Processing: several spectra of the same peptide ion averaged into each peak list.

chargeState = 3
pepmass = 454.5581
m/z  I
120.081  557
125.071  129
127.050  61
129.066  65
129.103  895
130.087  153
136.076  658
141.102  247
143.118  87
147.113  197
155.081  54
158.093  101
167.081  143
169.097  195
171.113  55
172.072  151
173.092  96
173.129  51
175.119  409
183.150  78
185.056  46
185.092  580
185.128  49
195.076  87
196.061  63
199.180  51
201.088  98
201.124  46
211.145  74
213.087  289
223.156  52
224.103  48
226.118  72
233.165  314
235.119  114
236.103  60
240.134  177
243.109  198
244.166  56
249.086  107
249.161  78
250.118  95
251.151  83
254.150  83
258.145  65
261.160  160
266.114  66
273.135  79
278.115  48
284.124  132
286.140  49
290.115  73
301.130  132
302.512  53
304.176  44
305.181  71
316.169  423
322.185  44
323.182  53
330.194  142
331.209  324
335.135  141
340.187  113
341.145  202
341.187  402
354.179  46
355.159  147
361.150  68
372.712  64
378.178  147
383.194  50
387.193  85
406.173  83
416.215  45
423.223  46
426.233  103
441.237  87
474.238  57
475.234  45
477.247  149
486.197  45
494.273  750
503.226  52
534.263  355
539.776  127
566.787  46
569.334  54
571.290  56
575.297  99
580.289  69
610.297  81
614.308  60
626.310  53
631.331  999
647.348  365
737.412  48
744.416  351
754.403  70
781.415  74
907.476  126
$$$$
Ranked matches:
  DPAGNYIHYGVR (very strong, 99%)
Calculated mass: 1360.6524 Da
Explained intensity: 43%
Protein match: Transketolase 2 (tktB, P33570)
Species: Escherichia coli
Fragment ions: 631.331: y5; 494.273: y4; 136.076: imm(Y); 185.092: a2; 316.169: y5^2; 175.119: y1; 744.416: y6; 331.209: y3; 213.087: b2; 341.145: b4; 243.109: AGN internal; 477.247: y4-17; 335.135: GNY internal; 284.124: b3; 539.776: y9^2; 907.476: y7; 158.093: y1-17; 575.297: y10^2; 195.076: b2-18; 406.173: AGNY internal; 226.118: PAG internal; 266.114: b3-18; 372.712: y6^2; 614.308: y5-17; 503.226: PAGNY internal; 416.215: y11^3

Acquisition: Derived from Escherichia coli. Fragmentation: HCD.